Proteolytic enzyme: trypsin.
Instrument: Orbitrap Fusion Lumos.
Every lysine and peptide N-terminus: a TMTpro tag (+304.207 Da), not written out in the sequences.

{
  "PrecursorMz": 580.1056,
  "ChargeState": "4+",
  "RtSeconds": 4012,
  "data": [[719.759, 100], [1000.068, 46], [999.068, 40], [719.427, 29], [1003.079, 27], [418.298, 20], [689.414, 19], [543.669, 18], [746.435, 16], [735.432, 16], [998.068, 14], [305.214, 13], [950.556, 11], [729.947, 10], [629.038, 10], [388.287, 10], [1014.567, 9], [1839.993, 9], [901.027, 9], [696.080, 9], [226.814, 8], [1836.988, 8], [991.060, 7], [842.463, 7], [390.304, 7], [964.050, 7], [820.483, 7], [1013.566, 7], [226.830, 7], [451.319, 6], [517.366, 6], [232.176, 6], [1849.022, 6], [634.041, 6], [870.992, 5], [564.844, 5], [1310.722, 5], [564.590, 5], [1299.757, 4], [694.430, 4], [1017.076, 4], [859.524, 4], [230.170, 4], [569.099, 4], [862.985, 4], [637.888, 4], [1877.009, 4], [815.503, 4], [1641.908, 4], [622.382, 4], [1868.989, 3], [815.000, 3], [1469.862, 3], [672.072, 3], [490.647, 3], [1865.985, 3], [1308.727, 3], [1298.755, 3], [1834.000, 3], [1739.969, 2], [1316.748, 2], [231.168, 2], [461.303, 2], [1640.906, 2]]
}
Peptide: no reliable match